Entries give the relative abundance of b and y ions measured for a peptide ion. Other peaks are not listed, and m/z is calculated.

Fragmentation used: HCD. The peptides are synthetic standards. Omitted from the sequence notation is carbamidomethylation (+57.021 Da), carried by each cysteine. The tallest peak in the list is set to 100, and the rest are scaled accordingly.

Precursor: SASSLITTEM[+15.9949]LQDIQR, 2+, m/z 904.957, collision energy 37
159.08 71 b2
175.12 50 y1
246.11 26 b3
303.18 32 y2
333.14 16 b4
416.26 100 y3
446.22 27 b5
531.29 41 y4
559.31 7 b6
575.28 2 y9++
659.35 32 y5
660.36 7 b7
682.35 2 y11++
772.43 39 y6
919.47 17 y7
1048.51 14 y8
1149.56 24 y9
1150.57 16 b11
1250.60 46 y10
1363.69 16 y11

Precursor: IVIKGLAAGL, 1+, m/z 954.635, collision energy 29
189.12 1 y2
213.16 52 b2
260.16 2 y3
326.24 29 b3
331.20 1 y4
454.34 16 b4
501.30 5 y6
511.36 48 b5
624.44 78 b6
629.40 70 y7
695.48 87 b7
742.48 36 y8
766.52 100 b8
823.54 30 b9
841.55 8 y9

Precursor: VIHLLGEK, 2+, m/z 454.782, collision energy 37
147.11 52 y1
213.16 7 b2
276.16 12 y2
333.18 59 y3
348.71 92 y6++
350.22 62 b3
405.25 7 y7++
446.26 100 y4
463.30 12 b4
559.34 66 y5
576.39 1 b5
633.41 2 b6
696.40 50 y6
809.49 6 y7

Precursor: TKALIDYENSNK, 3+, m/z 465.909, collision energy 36
147.11 38 y1
230.15 60 b2
261.16 50 y2
301.19 41 b3
348.19 62 y3
414.27 100 b4
462.23 92 y4
527.36 19 b5
591.27 72 y5
642.38 34 b6
754.34 33 y6
869.36 25 y7

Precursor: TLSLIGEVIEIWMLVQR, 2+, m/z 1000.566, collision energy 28
175.12 17 y1
302.17 16 b3
303.18 20 y2
402.25 38 y3
415.26 51 b4
515.33 20 y4
528.34 18 b5
646.37 29 y5
813.47 18 b8
832.45 68 y6
945.53 41 y7
1074.58 80 y8
1187.66 100 y9
1286.73 34 y10
1415.77 18 y11
1472.79 96 y12

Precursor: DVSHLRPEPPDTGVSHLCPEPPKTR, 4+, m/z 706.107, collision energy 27
175.12 14 y1
215.10 15 b2
299.69 18 y5++
354.69 7 b6++
412.73 15 y7++
439.19 6 b4
467.74 31 b8++
492.75 16 y8++
493.26 9 y13+++
516.27 25 b9++
549.29 9 y9++
565.28 7 y15+++
575.62 21 b16+++
598.37 67 y5
613.31 22 b17+++
617.82 11 y10++
622.31 18 b11++
629.98 47 y17+++
666.65 55 b18+++
701.34 21 b13++
708.38 15 b6
739.38 8 y13++
742.02 16 b20+++
750.88 16 b14++
757.38 9 y20+++
789.91 18 y14++
794.39 23 b15++
795.08 18 y21+++
824.46 100 y7
840.76 13 y22+++
847.42 7 y15++
862.92 16 b16++
869.77 86 y23+++
895.95 29 y16++
919.46 7 b17++
934.47 32 b8
944.47 36 y17++
984.49 39 y8
1057.52 7 y19++
1097.58 9 y9

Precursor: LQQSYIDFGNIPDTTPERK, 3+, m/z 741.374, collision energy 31
147.11 5 y1
242.15 42 b2
265.16 2 y4++
303.21 6 y2
366.21 2 y6++
370.21 9 b3
457.24 3 b4
472.25 35 y8++
528.79 2 y9++
529.31 22 y4
614.32 3 y11++
620.30 5 b5
630.36 6 y5
687.85 8 y12++
731.40 23 y6
733.39 6 b6
745.37 7 y13++
801.91 7 y14++
846.43 9 y7
848.41 6 b7
883.44 5 y15++
926.96 11 y16++
943.48 100 y8
990.99 9 y17++
995.48 2 b8
1038.51 3 b18++
1052.50 1 b9
1056.57 5 y9
1166.55 3 b10
1170.61 2 y10
1227.63 7 y11
1279.63 1 b11
1374.70 4 y12
1376.68 1 b12
1489.73 6 y13
1491.71 1 b13

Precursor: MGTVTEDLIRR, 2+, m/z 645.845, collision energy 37
175.12 100 y1
189.07 38 b2
290.12 74 b3
331.22 6 y2
336.71 18 y5++
389.19 4 b4
401.23 5 y6++
444.30 4 y3
451.76 17 y7++
490.23 3 b5
501.29 13 y8++
551.81 24 y9++
557.39 37 y4
580.33 29 y10++
619.28 2 b6
672.42 14 y5
734.30 7 b7
801.46 8 y6
847.39 2 b8
902.51 20 y7
1001.57 5 y8
1102.62 2 y9
1116.57 12 b10
1159.64 3 y10

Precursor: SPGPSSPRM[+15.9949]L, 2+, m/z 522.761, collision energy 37
132.10 2 y1
185.09 75 b2
242.11 44 b3
279.14 3 y2
310.17 1 y5++
339.17 4 b4
383.70 1 b8++
402.21 62 y7++
426.20 1 b5
430.72 7 y8++
435.24 3 y3
457.21 1 b9++
479.24 38 y9++
532.29 52 y4
619.32 42 y5
706.36 76 y6
803.41 48 y7
860.43 100 y8
957.48 2 y9

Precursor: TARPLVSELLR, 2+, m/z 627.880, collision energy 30
173.09 15 b2
175.12 50 y1
288.20 2 y2
329.19 53 b3
401.29 21 y3
427.74 2 b8++
463.79 11 y8++
484.28 3 b9++
541.84 2 y9++
577.36 3 y10++
617.36 8 y5
638.40 7 b6
716.43 9 y6
854.47 34 b8
926.57 100 y8
967.56 24 b9
1080.64 33 b10

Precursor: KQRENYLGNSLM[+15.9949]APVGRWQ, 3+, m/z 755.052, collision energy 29
147.08 19 y1
323.18 1 y5++
333.16 3 y2
371.70 25 y6++
407.22 4 y7++
413.26 1 b3
466.75 8 b7++
480.74 3 y8++
489.26 2 y3
495.26 3 b8++
537.28 2 y9++
542.30 2 b4
546.28 19 y4
552.28 10 b9++
580.80 1 y10++
595.80 25 b10++
637.82 1 y11++
645.35 10 y5
652.34 20 b11++
656.35 5 b5
722.87 1 y13++
725.86 18 b12++
742.40 100 y6
761.38 15 b13++
804.40 1 y14++
809.90 1 b14++
813.44 44 y7
819.41 5 b6
859.44 1 b15++
932.49 7 b7
960.47 27 y8
966.00 2 b17++
989.52 4 b8
1004.00 1 y17++
1073.56 4 y9
1103.56 6 b9
1160.59 1 y10
1190.59 3 b10
1303.68 3 b11
1331.65 3 y12

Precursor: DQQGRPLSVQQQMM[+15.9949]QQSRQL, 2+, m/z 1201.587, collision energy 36
244.09 34 b2
260.16 12 y2
372.15 20 b3
416.26 24 y3
503.29 22 y4
585.27 100 b5
631.35 19 y5
748.87 14 b13++
759.41 20 y6
795.41 23 b7
981.51 17 b9
1109.57 22 b10
1144.07 76 y19++
1237.63 14 b11
1365.69 10 b12

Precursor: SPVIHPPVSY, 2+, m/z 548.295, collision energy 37
182.08 75 y1
185.09 24 b2
267.66 1 b5++
269.11 52 y2
284.16 27 b3
316.18 8 b6++
350.18 1 y6++
364.71 1 b7++
368.18 1 y3
397.24 11 b4
414.24 5 b8++
465.23 13 y4
504.78 1 y9++
534.30 42 b5
562.29 100 y5
631.36 14 b6
699.35 7 y6
728.41 3 b7
812.43 3 y7
827.48 10 b8
911.50 6 y8
914.51 2 b9
1008.55 1 y9